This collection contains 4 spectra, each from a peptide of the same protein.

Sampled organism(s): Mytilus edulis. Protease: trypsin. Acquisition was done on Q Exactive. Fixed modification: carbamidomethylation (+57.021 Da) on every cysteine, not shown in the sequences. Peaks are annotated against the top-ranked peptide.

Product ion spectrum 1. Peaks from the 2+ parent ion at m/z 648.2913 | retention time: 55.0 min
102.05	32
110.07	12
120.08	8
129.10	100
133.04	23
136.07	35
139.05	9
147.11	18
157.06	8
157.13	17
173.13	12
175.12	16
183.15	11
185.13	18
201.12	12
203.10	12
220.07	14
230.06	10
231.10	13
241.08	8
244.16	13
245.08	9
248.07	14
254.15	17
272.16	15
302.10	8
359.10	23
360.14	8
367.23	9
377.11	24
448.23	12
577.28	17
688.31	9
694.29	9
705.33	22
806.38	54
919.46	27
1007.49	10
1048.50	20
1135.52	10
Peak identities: 175.12 = y_1 +R | 448.23 = y_3 +IC | 577.28 = y_4 +E | 705.33 = y_5 +Q | 806.38 = y_6 +T | 919.46 = y_7 +L | 1048.50 = y_8 +E | 1135.52 = y_9 +S | 248.07 = b_2 +CS | 377.11 = b_3 +E | 688.31 = y_5-NH3 | 230.06 = b_2-H2O | 359.10 = b_3-H2O | 133.04 = a_1 | 220.07 = a_2 | 102.05 = imm. E
Peptide candidates:
1) CSELTQEICR: 0.99

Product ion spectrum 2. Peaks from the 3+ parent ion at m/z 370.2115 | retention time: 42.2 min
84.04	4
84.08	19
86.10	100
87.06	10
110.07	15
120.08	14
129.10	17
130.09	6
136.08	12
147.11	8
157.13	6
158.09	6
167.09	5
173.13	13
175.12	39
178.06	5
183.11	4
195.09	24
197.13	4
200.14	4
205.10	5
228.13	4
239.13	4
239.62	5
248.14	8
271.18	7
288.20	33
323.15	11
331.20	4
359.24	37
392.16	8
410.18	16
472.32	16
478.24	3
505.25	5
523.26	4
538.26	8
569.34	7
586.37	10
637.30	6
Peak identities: 175.12 = y_1 +R | 288.20 = y_2 +L | 359.24 = y_3 +A | 472.32 = y_4 +L | 586.37 = y_5 +N | 195.09 = b_2 +GH | 323.15 = b_3 +Q | 410.18 = b_4 +S | 523.26 = b_5 +L | 637.30 = b_6 +N | 158.09 = y_1-NH3 | 271.18 = y_2-NH3 | 569.34 = y_5-NH3 | 392.16 = b_4-H2O | 505.25 = b_5-H2O | 167.09 = a_2 | 200.14 = int LN-CO | 228.13 = int LN | 84.04 = imm. Q-NH3 | 86.10 = imm. L/I | 87.06 = imm. N | 110.07 = imm. H
Peptide candidates:
1) GHQSLNLALR: 0.99

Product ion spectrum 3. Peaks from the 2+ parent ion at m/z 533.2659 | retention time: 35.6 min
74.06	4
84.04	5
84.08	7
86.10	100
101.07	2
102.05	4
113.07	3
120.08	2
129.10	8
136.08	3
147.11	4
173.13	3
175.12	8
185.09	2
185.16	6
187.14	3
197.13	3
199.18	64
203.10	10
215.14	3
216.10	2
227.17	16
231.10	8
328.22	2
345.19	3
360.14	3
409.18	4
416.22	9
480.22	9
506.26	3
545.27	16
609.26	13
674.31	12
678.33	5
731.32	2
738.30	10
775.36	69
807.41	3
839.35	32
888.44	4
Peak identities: 175.12 = y_1 +R | 409.18 = y_3 +SM(ox) | 480.22 = y_4 +A | 609.26 = y_5 +E | 738.30 = y_6 +E | 839.35 = y_7 +T | 227.17 = b_2 +LI | 328.22 = b_3 +T | 345.19 = y_3-CH4SO | 416.22 = y_4-CH4SO | 545.27 = y_5-CH4SO | 674.31 = y_6-CH4SO | 775.36 = y_7-CH4SO | 888.44 = y_8-CH4SO | 199.18 = a_2 | 187.14 = int IT-CO | 197.13 = int IT-H2O | 203.10 = int TE-CO | 215.14 = int IT | 231.10 = int TE | 360.14 = int TEE | 74.06 = imm. T | 84.04 = imm. E-H2O | 86.10 = imm. L/I | 102.05 = imm. E
Peptide candidates:
1) LITEEASM(ox)R: 0.99

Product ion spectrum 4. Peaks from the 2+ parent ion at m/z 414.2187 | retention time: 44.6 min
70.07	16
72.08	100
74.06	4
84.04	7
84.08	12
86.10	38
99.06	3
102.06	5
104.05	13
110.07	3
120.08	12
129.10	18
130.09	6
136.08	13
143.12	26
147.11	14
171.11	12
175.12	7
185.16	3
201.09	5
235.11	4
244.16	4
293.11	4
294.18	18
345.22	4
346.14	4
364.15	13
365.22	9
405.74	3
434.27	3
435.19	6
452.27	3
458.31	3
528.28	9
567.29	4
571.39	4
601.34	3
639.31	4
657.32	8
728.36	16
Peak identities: 147.11 = y_1 +K | 294.18 = y_2 +F | 365.22 = y_3 +A | 528.28 = y_4 +Y | 657.32 = y_5 +E | 728.36 = y_6 +A | 171.11 = b_2 +VA | 129.10 = y_1-H2O | 130.09 = y_1-NH3 | 639.31 = y_5-H2O | 143.12 = a_2 | 201.09 = int AE | 235.11 = int YA | 293.11 = int EY | 346.14 = int AEY-H2O | 364.15 = int AEY | 435.19 = int AEYA | 72.08 = imm. V | 84.04 = imm. E-H2O | 84.08 = imm. K-NH3 | 102.06 = imm. E | 120.08 = imm. F | 136.08 = imm. Y
Peptide candidates:
1) VAEYAFK: 0.99

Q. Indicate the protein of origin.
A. isocitrate dehydrogenase (NAD(+)) (MEDL_51462, A0A8S3TZL8).

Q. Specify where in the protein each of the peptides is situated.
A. GHQSLNLALR (107-116), LITEEASMR (171-179), VAEYAFK (180-186), CSELTQEICR (272-281).

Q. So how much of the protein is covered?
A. Out of 287 residues, 36; that is 13%.